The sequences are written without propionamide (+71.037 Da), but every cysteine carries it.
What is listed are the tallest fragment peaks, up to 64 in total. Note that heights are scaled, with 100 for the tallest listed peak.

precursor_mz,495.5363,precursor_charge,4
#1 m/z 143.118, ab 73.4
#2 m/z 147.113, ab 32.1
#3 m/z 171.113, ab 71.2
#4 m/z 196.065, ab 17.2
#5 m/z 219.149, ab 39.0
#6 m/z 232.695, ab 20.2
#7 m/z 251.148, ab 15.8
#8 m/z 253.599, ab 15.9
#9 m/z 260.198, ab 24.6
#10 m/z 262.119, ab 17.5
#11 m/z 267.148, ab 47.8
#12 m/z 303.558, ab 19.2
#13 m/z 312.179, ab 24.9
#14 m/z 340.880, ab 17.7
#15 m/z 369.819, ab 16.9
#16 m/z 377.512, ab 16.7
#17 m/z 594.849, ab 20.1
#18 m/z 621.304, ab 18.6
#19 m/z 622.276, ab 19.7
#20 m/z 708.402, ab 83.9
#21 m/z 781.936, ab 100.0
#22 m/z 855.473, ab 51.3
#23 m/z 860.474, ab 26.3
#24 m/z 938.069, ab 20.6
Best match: VAVFFGGLSIKKDEEVLK
Assignment confidence: strong
PTMs: none
Formula: C93H151N21O26
Theoretical neutral mass: 1978.1139 Da
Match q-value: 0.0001
Protein match: Spliceosome RNA helicase DDX39B (DDX39B, Q3T147)
Location: 145-162
Species: Bos taurus
Measured neutral mass: 1978.116 Da
Stretches of unproven order: V1-A2, G6-L8, S9-K11, K12-V16
Ions assigned: a2 (143.118), y1 (147.113), b2 (171.113), y2 (260.198), int(FGG) (262.119), y10^2 (594.849), y13^2 (708.402), y14^2 (781.936), y15^2 (855.473), y7 (860.474)

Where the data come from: Sample source (organism): Bos taurus. Recorded for this sample: strain: German Holstein; material: kidney cortex and medulla; medium: total mixed ration, 15% crude protein. The peptides come from proteins digested with trypsin. The data come from Q Exactive HF.